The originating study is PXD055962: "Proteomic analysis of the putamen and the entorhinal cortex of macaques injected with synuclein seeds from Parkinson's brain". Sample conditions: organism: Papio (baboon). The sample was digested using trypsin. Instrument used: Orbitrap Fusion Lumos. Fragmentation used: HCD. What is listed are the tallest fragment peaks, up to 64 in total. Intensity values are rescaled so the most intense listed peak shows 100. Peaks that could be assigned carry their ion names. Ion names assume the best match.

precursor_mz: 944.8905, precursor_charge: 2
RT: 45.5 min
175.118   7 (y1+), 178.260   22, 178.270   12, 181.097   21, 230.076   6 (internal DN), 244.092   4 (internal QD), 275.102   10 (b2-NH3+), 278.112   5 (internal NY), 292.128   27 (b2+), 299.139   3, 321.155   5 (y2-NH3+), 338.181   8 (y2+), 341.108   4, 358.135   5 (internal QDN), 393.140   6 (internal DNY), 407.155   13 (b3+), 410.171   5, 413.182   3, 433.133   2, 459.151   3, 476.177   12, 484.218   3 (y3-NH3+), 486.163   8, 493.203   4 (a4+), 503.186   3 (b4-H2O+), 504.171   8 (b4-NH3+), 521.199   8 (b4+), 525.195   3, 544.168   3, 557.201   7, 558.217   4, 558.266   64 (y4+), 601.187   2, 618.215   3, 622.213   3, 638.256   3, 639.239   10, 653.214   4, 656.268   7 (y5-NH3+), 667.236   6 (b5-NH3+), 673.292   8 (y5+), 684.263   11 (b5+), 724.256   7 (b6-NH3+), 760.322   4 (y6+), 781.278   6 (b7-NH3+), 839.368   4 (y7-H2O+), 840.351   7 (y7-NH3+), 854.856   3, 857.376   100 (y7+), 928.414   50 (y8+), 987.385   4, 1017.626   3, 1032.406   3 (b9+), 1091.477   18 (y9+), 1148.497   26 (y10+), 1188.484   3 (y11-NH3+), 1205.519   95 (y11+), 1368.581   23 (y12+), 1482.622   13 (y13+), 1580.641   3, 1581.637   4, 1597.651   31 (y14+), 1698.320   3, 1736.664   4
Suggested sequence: YQDNYGGYAPSDGYYR (confidence 99%)
Formula: C85H109N21O29; Explained intensity: 79%; Bond coverage: 13 of 15; From protein: Synaptic vesicle glycoprotein 2B (SV2B, A0A8I5NDE7); Measured neutral mass: 1887.766 Da